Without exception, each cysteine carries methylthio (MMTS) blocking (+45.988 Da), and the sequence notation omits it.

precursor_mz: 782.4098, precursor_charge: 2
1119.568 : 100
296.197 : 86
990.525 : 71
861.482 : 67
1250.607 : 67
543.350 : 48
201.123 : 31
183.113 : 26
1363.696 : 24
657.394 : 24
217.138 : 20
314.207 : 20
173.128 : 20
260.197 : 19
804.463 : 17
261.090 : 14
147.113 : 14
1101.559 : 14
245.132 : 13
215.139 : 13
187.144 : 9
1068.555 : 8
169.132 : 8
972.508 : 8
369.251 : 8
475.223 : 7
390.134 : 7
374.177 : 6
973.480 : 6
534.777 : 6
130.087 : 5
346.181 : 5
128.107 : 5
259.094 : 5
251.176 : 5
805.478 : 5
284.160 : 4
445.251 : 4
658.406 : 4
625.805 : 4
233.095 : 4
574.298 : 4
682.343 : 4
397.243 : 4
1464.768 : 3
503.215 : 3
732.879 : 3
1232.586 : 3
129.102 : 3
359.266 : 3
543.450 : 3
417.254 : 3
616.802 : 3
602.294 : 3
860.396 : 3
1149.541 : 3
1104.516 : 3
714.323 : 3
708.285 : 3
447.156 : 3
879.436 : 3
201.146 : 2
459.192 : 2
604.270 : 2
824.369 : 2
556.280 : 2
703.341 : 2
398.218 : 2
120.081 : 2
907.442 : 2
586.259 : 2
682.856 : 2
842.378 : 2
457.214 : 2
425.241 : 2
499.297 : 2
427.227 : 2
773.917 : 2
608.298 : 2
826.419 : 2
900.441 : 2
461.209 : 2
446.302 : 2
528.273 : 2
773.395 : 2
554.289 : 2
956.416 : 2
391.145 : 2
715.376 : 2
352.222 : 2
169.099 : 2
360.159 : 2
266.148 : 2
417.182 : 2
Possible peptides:
- VTLMEEGFNPSVIK (high)
Error: +2.3 ppm
Peaks accounted for: 120.081 [Imm-F]; 129.102 [y1-H2O]; 130.087 [y1-NH3]; 147.113 [y1]; 173.128 [a2]; 183.113 [b2-H2O]; 187.144 [TL-CO internal]; 201.123 [b2]; 215.139 [TL internal]; 217.138 [LM-CO internal]; 233.095 [ME-CO internal]; 245.132 [LM internal]; 259.094 [EE internal]; 260.197 [y2]; 261.090 [ME internal]; 266.148 [PSV-H2O internal]; 284.160 [PSV internal]; 296.197 [b3-H2O]; 314.207 [b3]; 346.181 [TLM internal]; 359.266 [y3]; 374.177 [LME internal]; 390.134 [MEE internal]; 397.243 [PSVI internal]; 417.254 [a4]; 445.251 [b4]; 446.302 [y4]; 447.156 [MEEG internal]; 475.223 [TLME internal]; 503.215 [LMEE internal]; 543.350 [y5]; 556.280 [b5-H2O]; 574.298 [b5]; 616.802 [y11-H2O++]; 625.805 [y11++]; 657.394 [y6]; 682.343 [y12++]; 703.341 [b6]; 732.879 [y13++]; 773.395 [precursor-H2O++]; 804.463 [y7]; 861.482 [y8]; 972.508 [y9-H2O]; 990.525 [y9]; 1101.559 [y10-H2O]; 1119.568 [y10]; 1232.586 [y11-H2O]; 1250.607 [y11]; 1363.696 [y12]

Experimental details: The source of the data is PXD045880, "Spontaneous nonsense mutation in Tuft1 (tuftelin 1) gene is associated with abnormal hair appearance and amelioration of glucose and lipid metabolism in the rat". The material is from Rattus norvegicus. The study asks how a spontaneous nonsense mutation in the Tuft1 gene, found in the BXH6 recombinant inbred rat strain, affects glucose and lipid metabolism. Liver proteomes of four wild-type and four Tuft1 mutant BXH6 rats were compared by label-free DDA proteomics. For digestion, trypsin was used. Instrument: Orbitrap Exploris 480 (fragmentation by HCD).